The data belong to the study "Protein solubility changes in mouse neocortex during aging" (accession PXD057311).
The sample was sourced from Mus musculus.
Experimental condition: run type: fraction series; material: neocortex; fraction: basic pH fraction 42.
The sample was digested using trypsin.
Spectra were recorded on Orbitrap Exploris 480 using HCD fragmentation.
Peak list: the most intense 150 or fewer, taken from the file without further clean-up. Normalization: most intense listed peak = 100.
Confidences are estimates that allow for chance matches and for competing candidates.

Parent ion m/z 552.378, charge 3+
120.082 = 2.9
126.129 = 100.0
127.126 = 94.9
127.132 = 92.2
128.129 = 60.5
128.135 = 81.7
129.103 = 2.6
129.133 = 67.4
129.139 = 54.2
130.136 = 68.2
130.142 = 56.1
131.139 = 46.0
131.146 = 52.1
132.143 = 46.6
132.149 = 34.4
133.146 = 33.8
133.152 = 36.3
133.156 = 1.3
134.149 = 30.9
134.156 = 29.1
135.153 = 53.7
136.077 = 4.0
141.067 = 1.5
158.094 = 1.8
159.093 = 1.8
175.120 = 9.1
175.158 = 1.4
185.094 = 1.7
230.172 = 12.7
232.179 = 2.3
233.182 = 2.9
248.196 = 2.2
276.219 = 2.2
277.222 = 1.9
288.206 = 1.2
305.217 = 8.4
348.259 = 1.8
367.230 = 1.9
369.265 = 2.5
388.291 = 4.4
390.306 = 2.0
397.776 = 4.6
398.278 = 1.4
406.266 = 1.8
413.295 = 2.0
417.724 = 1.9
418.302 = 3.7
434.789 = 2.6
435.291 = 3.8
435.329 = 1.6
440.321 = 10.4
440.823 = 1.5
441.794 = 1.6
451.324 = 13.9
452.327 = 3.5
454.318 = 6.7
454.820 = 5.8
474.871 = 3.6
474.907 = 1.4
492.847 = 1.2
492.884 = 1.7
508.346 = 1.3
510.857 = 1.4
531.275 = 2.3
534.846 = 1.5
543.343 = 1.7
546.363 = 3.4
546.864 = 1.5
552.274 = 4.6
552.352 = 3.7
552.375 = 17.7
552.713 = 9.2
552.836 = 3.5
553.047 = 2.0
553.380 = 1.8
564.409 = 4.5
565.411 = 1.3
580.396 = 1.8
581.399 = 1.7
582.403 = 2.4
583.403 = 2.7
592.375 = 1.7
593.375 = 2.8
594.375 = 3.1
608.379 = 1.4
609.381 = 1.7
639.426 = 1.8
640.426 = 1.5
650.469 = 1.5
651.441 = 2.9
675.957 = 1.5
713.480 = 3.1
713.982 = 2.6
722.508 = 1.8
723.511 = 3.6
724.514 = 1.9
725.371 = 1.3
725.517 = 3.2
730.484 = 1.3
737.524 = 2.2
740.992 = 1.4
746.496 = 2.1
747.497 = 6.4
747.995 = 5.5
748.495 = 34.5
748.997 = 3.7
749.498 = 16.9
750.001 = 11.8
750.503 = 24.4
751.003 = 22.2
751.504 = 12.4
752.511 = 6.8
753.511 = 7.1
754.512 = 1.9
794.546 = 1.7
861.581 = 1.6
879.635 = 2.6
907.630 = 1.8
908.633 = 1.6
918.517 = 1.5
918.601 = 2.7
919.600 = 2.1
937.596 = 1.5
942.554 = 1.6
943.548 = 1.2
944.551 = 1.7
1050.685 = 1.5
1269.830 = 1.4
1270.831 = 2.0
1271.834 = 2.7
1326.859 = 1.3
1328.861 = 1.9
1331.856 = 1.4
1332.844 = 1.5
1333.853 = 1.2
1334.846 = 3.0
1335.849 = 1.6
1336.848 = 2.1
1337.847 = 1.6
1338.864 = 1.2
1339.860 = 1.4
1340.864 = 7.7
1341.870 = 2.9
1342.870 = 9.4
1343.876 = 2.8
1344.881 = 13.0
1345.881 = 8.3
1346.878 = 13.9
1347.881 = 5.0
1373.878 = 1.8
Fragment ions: y1 +K[TMTpro] 451.324 | y2 +L 564.409 | y3 +S 651.441 | y4 +P 748.495 | y5 +L 861.581 | y6 +G 918.601 | b1 +[TMTpro]-K[TMTpro] 737.524 | b1^2+ 369.265 | b2 +G 794.546 | b2^2+ 397.776 | b3 +L 907.630 | b3^2+ 454.318 | b5^2+ +PS 546.363 | y4-H2O 730.484 | a3 879.635 | p^3+ 552.375 | tag ion 305.217 | tag reporter 126.129 | tag reporter 127.126 | tag reporter 127.132 | tag reporter 128.129 | tag reporter 128.135 | tag reporter 129.133 | tag reporter 129.139 | tag reporter 130.136 | tag reporter 130.142 | tag reporter 131.139 | tag reporter 131.146 | tag reporter 132.143 | tag reporter 132.149 | tag reporter 133.146 | tag reporter 133.152 | tag reporter 133.156 | tag reporter 134.149 | tag reporter 134.156 | tag reporter 135.153 | b2^2+ iso1 398.278 | y1 iso1 452.327 | b3^2+ iso1 454.820 | b5^2+ iso1 546.864 | p^3+ iso1 552.713 | p^3+ iso2 553.047 | p^3+ iso3 553.380 | y2 iso1 565.411 | y4 iso1 749.498 | b3 iso1 908.633 | y6 iso1 919.600
Plausible peptides:
1) [TMTpro]-K[TMTpro]GLPSLK[TMTpro]	secure
Calculated monoisotopic mass: 1654.0963 Da | Explained intensity: 76% | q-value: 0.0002 | Precursor neutral mass: 1654.112 Da | Stretches of unproven order: none